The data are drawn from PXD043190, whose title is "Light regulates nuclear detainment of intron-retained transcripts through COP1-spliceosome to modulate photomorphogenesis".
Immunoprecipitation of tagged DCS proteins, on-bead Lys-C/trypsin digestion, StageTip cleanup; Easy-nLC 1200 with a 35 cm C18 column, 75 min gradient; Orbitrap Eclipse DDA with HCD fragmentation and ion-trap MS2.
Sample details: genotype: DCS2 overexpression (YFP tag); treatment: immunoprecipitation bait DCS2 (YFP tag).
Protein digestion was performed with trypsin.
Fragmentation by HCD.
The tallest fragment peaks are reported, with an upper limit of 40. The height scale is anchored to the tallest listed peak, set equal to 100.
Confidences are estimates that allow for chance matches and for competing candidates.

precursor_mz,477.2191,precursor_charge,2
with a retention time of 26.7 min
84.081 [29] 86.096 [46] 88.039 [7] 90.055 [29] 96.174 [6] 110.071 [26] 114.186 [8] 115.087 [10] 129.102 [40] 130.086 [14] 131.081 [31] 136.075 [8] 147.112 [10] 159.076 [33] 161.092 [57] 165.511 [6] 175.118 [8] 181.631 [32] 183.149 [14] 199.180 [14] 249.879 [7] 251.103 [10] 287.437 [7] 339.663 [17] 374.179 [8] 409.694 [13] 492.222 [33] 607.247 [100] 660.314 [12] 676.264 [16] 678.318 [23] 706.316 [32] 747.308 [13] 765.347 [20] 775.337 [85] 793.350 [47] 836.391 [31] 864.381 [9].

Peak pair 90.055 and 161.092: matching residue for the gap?
The gap comes to 71.037. The residue that fits is alanine (A), residue mass 71.037.

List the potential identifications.
DYRGDVSAA
Reliability: secure, 99%

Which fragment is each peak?
- y(1), 90.06
- y(2), 161.09
- b(4), 492.22
- b(5), 607.25
- b(6), 706.32
- b(7), 793.35
- b(8), 864.38
- b(7)-H2O, 775.34
- a(1), 88.04
- a(2), 251.10
- a(6), 678.32
- a(8), 836.39
- int SA-CO, 131.08
- int SA, 159.08
- immonium Y, 136.08

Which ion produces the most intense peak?
The ion at m/z 607.247 is b(5), corresponding to the first 5 residues (DYRGD), charge 1+.